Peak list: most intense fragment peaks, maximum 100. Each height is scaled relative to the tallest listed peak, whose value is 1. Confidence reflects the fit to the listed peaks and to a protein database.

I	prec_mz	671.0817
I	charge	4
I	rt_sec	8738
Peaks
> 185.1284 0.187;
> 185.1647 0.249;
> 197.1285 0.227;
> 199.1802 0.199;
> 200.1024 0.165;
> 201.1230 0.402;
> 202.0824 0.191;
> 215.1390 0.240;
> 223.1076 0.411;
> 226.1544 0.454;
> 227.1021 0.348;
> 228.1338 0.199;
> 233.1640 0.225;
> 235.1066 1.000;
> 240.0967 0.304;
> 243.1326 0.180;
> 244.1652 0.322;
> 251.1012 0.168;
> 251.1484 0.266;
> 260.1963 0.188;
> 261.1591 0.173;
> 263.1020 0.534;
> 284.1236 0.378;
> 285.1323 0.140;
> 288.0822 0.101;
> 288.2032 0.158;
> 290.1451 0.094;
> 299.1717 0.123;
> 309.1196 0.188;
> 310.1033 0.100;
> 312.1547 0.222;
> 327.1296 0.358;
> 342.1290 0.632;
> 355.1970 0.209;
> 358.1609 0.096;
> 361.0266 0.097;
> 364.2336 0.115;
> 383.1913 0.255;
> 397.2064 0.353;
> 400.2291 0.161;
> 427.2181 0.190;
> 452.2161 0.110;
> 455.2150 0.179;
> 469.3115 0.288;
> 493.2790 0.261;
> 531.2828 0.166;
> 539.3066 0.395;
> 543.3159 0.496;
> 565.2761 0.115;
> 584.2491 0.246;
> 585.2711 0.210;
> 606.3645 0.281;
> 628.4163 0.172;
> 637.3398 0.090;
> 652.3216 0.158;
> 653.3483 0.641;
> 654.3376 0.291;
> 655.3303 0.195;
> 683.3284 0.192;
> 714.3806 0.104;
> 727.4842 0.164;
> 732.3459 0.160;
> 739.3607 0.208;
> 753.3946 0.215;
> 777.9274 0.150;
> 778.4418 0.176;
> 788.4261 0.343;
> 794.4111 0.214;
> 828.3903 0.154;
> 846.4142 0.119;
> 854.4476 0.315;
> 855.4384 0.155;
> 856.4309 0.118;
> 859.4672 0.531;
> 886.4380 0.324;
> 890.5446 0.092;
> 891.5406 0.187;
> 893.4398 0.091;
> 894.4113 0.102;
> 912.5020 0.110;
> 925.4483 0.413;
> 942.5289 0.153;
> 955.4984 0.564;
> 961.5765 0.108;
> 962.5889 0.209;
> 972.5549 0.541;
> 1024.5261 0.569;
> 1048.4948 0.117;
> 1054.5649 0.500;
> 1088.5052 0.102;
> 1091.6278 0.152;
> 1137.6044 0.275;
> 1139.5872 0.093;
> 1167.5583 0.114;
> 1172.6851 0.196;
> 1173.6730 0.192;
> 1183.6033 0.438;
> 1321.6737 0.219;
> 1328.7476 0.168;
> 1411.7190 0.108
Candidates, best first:
#1 NDPPKEAESFMAQVIVMNHPGEIK | 0.90
Mods: none | Chemical formula: C117H185N31O37S2 | Precursor error: -0.5 ppm | Intensity explained: 14% | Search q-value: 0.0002 | Protein match: Elongation factor 1-alpha (G4VAD2) | Location: 335-358 | Species: Schistosoma mansoni | Observed mass: 2680.298 Da | Order taken from the database: D2-P3, K5-V14, N18-H19, P20-E22, I23-K24
Ions assigned: 202.0824 is a2 | 260.1963 is y2 | 309.1196 is b3-18 | 310.1033 is b3-17 | 327.1296 is b3 | 543.3159 is y5 | 753.3946 is y20^3+ | 794.4111 is y7 | 856.4309 is y23^3+ | 925.4483 is y8 | 1024.5261 is y9 | 1137.6044 is y10

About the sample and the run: Biological source: Schistosoma mansoni. The sample: material: male posterior third (back end); time: adult, 45 days after mouse infection; sex: male. The peptides come from proteins digested with trypsin.